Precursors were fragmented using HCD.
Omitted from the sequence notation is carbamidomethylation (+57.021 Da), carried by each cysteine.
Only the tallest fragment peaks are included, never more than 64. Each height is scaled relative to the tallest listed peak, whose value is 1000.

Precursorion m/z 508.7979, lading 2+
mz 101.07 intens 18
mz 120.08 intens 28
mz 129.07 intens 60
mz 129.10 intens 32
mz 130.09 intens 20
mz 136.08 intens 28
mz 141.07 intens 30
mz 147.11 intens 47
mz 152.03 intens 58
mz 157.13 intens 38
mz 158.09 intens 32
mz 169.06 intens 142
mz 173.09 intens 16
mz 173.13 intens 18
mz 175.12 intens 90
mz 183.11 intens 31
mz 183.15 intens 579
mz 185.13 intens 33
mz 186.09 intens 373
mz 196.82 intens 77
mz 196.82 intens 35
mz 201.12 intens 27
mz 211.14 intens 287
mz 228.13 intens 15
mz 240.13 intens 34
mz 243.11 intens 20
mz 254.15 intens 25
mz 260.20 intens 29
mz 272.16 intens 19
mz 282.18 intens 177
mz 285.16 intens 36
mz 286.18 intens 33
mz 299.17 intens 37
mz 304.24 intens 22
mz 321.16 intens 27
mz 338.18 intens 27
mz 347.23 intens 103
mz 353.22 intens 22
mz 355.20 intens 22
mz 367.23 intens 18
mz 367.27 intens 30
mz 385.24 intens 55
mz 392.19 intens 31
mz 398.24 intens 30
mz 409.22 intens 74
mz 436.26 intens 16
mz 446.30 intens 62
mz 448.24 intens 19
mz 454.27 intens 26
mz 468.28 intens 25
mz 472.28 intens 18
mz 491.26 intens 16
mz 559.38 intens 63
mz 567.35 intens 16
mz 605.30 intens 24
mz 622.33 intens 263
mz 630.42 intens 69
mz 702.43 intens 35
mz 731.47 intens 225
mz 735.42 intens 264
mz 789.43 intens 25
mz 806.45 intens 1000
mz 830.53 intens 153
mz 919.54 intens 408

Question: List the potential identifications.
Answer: {"PLALNVAYR": "99%"}

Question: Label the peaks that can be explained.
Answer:
imm(Y)	136.08
internal LA-CO	157.13
y1-NH3	158.09
y1	175.12
a2	183.15
internal LA	185.13
b2	211.14
internal LN	228.13
b3	282.18
internal NVA	285.16
internal ALN	299.17
y2-NH3	321.16
y2	338.18
y3-NH3	392.19
internal ALNV	398.24
y3	409.22
y4-NH3	491.26
y5-NH3	605.30
y5	622.33
y6	735.42
y7-NH3	789.43
y7	806.45
y8	919.54

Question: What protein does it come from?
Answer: Interleukin enhancer-binding factor 2 (ILF2, Q12905), residues 261 to 269.